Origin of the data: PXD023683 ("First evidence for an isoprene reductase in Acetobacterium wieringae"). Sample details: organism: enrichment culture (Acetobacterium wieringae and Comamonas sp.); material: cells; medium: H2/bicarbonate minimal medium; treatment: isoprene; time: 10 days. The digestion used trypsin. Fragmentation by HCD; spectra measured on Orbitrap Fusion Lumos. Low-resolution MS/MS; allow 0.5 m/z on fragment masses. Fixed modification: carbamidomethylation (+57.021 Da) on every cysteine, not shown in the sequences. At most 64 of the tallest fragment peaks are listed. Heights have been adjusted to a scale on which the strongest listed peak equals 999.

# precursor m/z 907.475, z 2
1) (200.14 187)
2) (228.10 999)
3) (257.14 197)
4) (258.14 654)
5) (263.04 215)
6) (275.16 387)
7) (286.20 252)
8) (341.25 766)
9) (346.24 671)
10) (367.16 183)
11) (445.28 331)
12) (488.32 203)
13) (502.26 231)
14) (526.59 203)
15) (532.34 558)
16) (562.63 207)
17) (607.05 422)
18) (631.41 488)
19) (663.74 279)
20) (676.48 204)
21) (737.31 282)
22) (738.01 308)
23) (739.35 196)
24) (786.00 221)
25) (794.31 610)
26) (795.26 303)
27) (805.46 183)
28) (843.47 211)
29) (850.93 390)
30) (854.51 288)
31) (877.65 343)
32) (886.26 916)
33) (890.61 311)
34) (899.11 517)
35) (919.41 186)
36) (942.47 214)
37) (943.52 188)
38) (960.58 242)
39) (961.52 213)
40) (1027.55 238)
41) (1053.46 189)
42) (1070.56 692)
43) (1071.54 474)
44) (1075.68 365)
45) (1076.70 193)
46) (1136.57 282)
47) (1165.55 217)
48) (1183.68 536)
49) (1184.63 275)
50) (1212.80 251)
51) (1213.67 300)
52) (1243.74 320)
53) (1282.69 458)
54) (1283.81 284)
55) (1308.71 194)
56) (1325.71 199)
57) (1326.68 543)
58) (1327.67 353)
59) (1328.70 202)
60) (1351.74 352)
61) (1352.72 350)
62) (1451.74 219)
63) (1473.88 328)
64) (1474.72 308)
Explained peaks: {"275.16": "y2 +QK", "346.24": "y3 +A", "445.28": "y4 +V", "532.34": "y5 +S", "631.41": "y6 +V", "960.58": "y9 +SEI", "1075.68": "y10 +D", "1212.80": "y11 +H", "607.05": "y11(2+)", "1326.68": "y12 +N", "1473.88": "y13 +F", "737.31": "y13(2+)", "228.10": "b2 +[Carbamyl]-AI", "341.25": "b3 +L", "488.32": "b4 +F", "739.35": "b6 +NH", "854.51": "b7 +D", "1070.56": "b9 +SE", "1183.68": "b10 +I", "1282.69": "b11 +V", "257.14": "y2-H2O", "942.47": "y9-H2O", "1308.71": "y12-H2O", "1053.46": "b9-NH3", "1165.55": "b10-H2O", "1351.74": "b12-H2O", "1451.74": "b13-NH3", "200.14": "a2", "1071.54": "b9 M+1", "1076.70": "y10 M+1", "1184.63": "b10 M+1", "1283.81": "b11 M+1", "1327.67": "y12 M+1", "1352.72": "b12-H2O M+1", "1474.72": "y13 M+1"}
Ranked matches:
1. [Carbamyl]-AILFNHDSEIVSVAQK, probable
Modifications: carbamylation on the N-terminus; Elemental formula: C80H128N22O26; Theoretical neutral mass: 1812.9370 Da; Bond coverage: 12 of 15; Residues whose order the peaks leave open: A1-I2, S8-E9, Q15-K16